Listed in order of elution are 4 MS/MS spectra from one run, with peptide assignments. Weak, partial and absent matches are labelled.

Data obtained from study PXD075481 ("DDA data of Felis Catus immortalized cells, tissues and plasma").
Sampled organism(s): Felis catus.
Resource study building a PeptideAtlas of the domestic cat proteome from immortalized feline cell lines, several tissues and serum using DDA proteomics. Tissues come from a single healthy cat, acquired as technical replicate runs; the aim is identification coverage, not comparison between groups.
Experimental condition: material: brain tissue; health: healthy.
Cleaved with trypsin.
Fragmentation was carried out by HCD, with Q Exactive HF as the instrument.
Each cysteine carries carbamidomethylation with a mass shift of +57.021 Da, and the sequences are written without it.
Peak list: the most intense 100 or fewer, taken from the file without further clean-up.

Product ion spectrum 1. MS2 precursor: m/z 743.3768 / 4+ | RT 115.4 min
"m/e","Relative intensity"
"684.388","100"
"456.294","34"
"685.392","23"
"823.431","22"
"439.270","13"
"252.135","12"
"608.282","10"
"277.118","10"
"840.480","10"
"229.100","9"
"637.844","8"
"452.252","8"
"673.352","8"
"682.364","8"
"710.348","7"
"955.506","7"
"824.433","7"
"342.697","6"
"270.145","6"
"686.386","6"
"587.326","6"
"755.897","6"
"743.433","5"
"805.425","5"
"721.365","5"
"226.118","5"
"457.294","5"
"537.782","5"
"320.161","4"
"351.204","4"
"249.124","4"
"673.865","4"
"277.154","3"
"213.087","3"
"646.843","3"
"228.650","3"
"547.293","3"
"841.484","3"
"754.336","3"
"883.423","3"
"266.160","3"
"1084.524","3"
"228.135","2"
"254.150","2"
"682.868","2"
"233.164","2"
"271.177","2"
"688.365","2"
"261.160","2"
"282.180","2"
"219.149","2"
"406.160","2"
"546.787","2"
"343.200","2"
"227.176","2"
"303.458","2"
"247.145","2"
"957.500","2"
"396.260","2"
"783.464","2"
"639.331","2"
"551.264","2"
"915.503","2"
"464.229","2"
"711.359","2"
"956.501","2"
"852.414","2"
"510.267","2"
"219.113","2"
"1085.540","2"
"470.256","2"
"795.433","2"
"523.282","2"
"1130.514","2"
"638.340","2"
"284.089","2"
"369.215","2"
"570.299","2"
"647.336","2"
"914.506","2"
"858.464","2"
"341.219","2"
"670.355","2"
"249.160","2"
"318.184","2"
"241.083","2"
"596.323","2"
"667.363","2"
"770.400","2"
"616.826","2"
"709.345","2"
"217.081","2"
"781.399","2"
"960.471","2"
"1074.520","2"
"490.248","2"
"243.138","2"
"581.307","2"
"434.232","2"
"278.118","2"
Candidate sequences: {"HKSEVEIPATVTAFVFEEDGVPMPALR via the M+1 peak": "99%"}
Calculated monoisotopic mass: 2968.5004 Da
Backbone bonds with an ion: 16 of 26
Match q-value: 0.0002
Protein: Class II aldolase/adducin N-terminal domain-containing protein (ADD2, A0ABI7XLT3)
Species: Felis catus
Interpreted peaks: int. SE 217.08; int. AF 219.11; int. FV-CO 219.15; y4 2+ 228.65; int. PM 229.10; int. FV 247.15; int. FE-CO 249.12; int. PAT-H2O 252.14; int. GVP 254.15; b2 266.16; int. PAT 270.15; y2-NH3 271.18; int. FE 277.12; int. IPA 282.18; int. AFV 318.18; int. TAF 320.16; y6 2+ 342.70; y6 2+ 13C 343.20; int. PATV 369.22; int. FEE 406.16; y4-NH3 439.27; y4 456.29; y4 13C 457.29; b4-H2O 464.23; b10-H2O 2+ 537.78; b10 2+ 546.79; b10 2+ 13C 547.29; y5-NH3 570.30; b5 581.31; y5 587.33; b11 2+ 596.32; b12-H2O 2+ 637.84; b12 2+ 646.84; y6-NH3 667.36; b13-H2O 2+ 673.35; b13 2+ 682.36; b13 2+ 13C 682.87; y6 684.39; y6 13C 685.39; b6 710.35; y13-H2O 2+ 721.37; b14 2+ 755.90; y7 783.46; a7 795.43; b15 2+ 805.43; b7 823.43; b7 13C 824.43; y8 840.48; y8 13C 841.48; y9 955.51; y9 13C 956.50; y9 13C2 957.50

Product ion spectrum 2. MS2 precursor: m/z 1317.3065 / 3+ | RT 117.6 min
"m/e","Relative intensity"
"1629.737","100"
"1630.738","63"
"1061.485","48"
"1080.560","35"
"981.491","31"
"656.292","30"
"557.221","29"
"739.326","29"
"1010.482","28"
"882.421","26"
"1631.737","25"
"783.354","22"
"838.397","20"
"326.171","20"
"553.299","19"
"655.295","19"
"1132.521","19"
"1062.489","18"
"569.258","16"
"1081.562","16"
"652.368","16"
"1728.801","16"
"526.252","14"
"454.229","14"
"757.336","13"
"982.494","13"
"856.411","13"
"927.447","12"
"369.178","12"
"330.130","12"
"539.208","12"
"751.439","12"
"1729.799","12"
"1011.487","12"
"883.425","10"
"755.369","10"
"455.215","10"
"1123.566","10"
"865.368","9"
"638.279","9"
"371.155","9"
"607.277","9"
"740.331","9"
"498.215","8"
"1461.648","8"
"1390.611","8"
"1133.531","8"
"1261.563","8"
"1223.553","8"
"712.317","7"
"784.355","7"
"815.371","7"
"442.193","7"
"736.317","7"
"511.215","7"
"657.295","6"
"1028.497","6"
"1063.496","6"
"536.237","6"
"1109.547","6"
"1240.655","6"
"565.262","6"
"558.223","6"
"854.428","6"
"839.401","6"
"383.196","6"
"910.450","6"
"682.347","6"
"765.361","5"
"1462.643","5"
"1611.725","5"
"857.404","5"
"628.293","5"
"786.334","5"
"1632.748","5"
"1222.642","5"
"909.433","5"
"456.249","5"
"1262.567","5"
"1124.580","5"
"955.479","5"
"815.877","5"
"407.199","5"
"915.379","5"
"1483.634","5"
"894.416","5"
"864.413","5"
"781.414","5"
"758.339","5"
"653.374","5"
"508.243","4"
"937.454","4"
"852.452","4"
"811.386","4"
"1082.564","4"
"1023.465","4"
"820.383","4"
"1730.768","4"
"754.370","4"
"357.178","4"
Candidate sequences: {"AEEPVEGAVVVPGTDADVTVATLVPAAEEAPVEEAEMEK via the M+1 peak": "99%"}
Calculated monoisotopic mass: 3947.9085 Da
Backbone bonds with an ion: 20 of 38
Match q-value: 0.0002
Protein: Amphiphysin (AMPH, A0ABI7X3D8)
Species: Felis catus
Interpreted peaks: int. EPV 326.17; b3 330.13; int. VEGA 357.18; int. PAAE 369.18; int. PGTD 371.16; int. PVEG 383.20; y3 407.20; int. PGTDA 442.19; int. PVEGA 454.23; int. EEPV 455.22; b5-H2O 508.24; b5 526.25; y4 536.24; int. PVEGAV 553.30; int. PGTDAD 557.22; int. PGTDAD 13C 558.22; int. PAAEEA 569.26; y5 607.28; b6 655.30; b7 712.32; y6 736.32; b8 783.35; b8 13C 784.36; y15 2+ 815.37; y15 2+ 13C 815.88; a9 854.43; b9-H2O 864.41; y7 865.37; b9 882.42; b9 13C 883.43; b10 981.49; b10 13C 982.49; y9 1061.49; y9 13C 1062.49; y9 13C2 1063.50; b11 1080.56; b11 13C 1081.56; b11 13C2 1082.56; y10 1132.52; y10 13C 1133.53; y11 1261.56; y11 13C 1262.57; y12 1390.61; y13 1461.65; y13 13C 1462.64; y15-H2O 1611.73; y15 1629.74; y15 13C 1630.74; y15 13C2 1631.74; y15 13C3 1632.75; y16 1728.80; y16 13C 1729.80

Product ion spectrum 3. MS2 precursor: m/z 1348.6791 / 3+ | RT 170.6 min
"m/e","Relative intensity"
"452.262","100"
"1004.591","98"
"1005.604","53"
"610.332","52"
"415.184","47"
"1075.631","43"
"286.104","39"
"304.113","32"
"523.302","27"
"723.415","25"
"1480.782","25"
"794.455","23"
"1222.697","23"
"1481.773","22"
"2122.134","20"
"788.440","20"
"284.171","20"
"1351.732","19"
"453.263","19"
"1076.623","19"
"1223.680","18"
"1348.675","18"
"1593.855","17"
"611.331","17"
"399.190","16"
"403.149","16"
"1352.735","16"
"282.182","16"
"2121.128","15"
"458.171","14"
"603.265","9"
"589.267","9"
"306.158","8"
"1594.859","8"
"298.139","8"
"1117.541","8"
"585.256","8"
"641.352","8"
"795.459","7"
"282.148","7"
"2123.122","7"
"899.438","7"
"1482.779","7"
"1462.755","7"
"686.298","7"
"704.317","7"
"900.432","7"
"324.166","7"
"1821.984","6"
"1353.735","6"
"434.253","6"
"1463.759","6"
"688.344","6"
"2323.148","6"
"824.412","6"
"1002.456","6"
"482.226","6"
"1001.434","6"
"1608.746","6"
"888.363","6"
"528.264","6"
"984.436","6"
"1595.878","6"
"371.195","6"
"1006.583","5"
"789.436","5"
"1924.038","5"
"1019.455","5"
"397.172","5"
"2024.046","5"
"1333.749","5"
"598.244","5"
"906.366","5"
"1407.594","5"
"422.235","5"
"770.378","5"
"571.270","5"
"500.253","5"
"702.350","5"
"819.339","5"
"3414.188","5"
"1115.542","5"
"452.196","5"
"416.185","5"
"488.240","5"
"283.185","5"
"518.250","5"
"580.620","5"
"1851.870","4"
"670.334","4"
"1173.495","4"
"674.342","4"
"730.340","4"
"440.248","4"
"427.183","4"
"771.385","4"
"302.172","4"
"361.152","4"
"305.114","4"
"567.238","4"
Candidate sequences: {"TDSLTGEDSLIDCSLLSNPTTDLLEEFAPIAISAPAHK via the M+2 peak": "90%", "TDSLTGEDSLIDCSLLSN[Deamidated]PTTDLLEEFAPIAISAPAHK via the M+1 peak": "5%"}
A deamidated peptide is hard to tell from a heavier isotope of the unmodified one.
Calculated monoisotopic mass: 4040.9776 Da
Backbone bonds with an ion: 22 of 37
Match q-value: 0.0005
Protein: AP2-associated protein kinase 1 (AAK1, A0ABI7ZE85)
Species: Felis catus
Interpreted peaks for the first candidate: int. API 282.18; int. API 13C 283.19; y2 284.17; b3-H2O 286.10; int. SLT 302.17; b3 304.11; b3 13C 305.11; int. PAH 306.16; b4-H2O 399.19; int. TGED 403.15; int. PTTD 415.18; int. PTTD 13C 416.19; y4-H2O 434.25; y4 452.26; y4 13C 453.26; b5 518.25; y5 523.30; int. PTTDL 528.26; y6 610.33; y6 13C 611.33; int. PTTDLL 641.35; b7-H2O 686.30; b7 704.32; y7 723.42; y15-H2O 2+ 788.44; y8 794.46; y8 13C 795.46; b8 819.34; b9-H2O 888.36; b9 906.37; b10-H2O 1001.43; y10 1004.59; b10 1019.46; y11 1075.63; y12 1222.70; y13-H2O 1333.75; y13 1351.73; y13 13C 1352.74; y13 13C2 1353.74; b13 1407.59; y14-H2O 1462.76; y14-H2O 13C 1463.76; y14 1480.78; y14 13C 1481.77; y14 13C2 1482.78; y15 1593.86; y15 13C 1594.86; y17 1821.98; y19 2024.05; y20 2121.13; y20 13C 2122.13; y20 13C2 2123.12

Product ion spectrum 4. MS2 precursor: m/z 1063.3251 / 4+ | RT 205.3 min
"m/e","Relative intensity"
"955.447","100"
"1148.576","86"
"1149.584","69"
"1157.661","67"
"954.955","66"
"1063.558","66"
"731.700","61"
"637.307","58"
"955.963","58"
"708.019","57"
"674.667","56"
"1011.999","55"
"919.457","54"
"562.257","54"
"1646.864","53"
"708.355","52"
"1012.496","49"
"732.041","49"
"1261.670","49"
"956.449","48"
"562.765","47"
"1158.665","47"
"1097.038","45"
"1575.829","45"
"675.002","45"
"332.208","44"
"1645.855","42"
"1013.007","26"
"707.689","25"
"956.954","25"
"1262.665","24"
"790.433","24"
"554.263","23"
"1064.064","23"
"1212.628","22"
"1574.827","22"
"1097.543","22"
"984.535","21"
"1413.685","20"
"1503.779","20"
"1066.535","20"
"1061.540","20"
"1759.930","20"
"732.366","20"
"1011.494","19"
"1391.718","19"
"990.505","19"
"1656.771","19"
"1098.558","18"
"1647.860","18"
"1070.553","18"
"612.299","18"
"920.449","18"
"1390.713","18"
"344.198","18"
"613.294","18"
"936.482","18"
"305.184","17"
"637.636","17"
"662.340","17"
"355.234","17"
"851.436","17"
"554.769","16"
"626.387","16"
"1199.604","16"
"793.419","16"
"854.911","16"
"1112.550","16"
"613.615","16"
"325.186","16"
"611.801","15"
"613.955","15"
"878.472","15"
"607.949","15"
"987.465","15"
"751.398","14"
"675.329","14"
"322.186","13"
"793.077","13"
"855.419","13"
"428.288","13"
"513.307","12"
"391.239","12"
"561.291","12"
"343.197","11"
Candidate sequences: {"HLVTM[Oxidation]ATSEHVIMQNEALVALALIAALELGTAEKDLESAK via the M+3 peak": "60%", "HLVTM[Oxidation]ATSEHVIMQN[Deamidated]EALVALALIAALELGTAEKDLESAK via the M+2 peak": "15%", "HLVTMATSEHVIM[Oxidation]QNEALVALALIAALELGTAEKDLESAK via the M+3 peak": "5%"}
Protein: Rap1 GTPase-GDP dissociation stimulator 1 (RAP1GDS1, A0ABI7Y9G1)
Species: Felis catus
Interpreted peaks for the first candidate: y3 305.18; b3-H2O 332.21; int. LGTA 343.20; int. VIM 344.20; int. ALVA 355.23; b10 2+ 562.26; b11 2+ 611.80; b11 2+ 13C 612.30; b16 3+ 613.29; y6 662.34; b18 3+ 674.67; b18 3+ 13C 675.00; b19 3+ 707.69; b19 3+ 13C 708.02; b19 3+ 13C2 708.36; y7 790.43; b8-CH4SO 793.42; b15 2+ 854.91; b15 2+ 13C 855.42; b17 2+ 954.96; y9 990.51; b18 2+ 1011.49; b18 2+ 13C 1012.00; b18 2+ 13C2 1012.50; b18 2+ 13C3 1013.01; y11 1148.58; y11 13C 1149.58; y12 1261.67; y12 13C 1262.67; y13 1390.71; y13 13C 1391.72; y14 1503.78; y15 1574.83; y15 13C 1575.83; y16 1645.86; y16 13C 1646.86; y16 13C2 1647.86